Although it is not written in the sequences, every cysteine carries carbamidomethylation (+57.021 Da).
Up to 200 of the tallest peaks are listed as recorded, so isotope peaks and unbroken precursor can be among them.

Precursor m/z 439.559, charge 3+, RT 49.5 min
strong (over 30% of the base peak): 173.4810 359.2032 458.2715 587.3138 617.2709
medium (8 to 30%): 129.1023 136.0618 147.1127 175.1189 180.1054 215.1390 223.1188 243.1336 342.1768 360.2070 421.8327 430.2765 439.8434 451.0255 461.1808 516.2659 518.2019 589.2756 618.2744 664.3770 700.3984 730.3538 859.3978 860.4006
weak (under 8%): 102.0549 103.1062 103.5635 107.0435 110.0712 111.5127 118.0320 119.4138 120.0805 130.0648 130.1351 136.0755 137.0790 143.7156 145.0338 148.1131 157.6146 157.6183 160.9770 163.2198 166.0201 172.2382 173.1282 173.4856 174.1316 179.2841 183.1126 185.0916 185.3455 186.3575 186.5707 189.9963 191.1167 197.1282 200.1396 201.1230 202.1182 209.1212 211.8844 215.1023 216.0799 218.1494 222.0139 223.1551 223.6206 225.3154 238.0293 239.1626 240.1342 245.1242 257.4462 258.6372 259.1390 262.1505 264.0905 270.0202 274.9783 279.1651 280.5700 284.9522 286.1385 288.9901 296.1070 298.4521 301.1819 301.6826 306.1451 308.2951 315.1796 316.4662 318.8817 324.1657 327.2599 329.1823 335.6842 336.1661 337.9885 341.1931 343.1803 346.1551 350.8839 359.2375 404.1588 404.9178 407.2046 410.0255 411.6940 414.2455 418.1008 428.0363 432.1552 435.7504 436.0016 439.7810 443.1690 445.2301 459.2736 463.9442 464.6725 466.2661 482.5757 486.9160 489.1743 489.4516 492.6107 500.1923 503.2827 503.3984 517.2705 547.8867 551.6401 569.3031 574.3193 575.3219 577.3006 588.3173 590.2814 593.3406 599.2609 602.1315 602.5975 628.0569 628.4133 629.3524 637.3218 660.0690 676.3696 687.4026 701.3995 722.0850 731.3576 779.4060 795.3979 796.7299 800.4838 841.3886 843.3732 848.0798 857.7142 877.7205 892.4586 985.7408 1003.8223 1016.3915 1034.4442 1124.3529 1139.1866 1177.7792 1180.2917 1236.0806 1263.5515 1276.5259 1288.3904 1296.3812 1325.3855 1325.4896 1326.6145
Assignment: KGCDGVLEVPSR
Confidence: very high, 99%
Mods: only the fixed ones; Elemental formula: C54H93N17O19S; Calculated monoisotopic mass: 1315.6554 Da; Share of listed intensity explained: 48%; Taxon: Chlamydomonas reinhardtii; Neutral mass: 1315.655 Da
Annotated peaks: y1 (175.1189) | y2 (262.1505) | y3 (359.2032) | y3^2+ (180.1054) | y4 (458.2715) | y5 (587.3138) | y6 (700.3984) | b3 (346.1551) | b4 (461.1808) | b5 (518.2019) | b6 (617.2709) | b7 (730.3538) | b8 (859.3978) | y2-NH3 (245.1242) | y3-H2O (341.1931) | y3-NH3 (342.1768) | y5-H2O (569.3031) | b4-H2O (443.1690) | b5-H2O (500.1923) | b6-H2O (599.2609) | b8-H2O (841.3886) | a6 (589.2756) | internal-PS (185.0916) | internal-VP (197.1282) | internal-LE-CO (215.1390) | internal-LE (243.1336) | internal-CDGV (432.1552) | imm E (102.0549) | y3-NH3 isotope (343.1803) | y3 isotope (360.2070) | y4 isotope (459.2736) | y5 isotope (588.3173) | a6 isotope (590.2814) | b6 isotope (618.2744) | y6 isotope (701.3995) | b7 isotope (731.3576) | b8 isotope (860.4006)

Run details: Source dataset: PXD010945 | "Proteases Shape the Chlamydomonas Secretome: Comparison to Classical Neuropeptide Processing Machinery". The sample originates from Chlamydomonas reinhardtii. Sample details: material: soluble secretome of mating gametes; extract: SDS-PAGE gel slice, tryptic digest. Digested with trypsin. Instrument and fragmentation method: Orbitrap Fusion, HCD.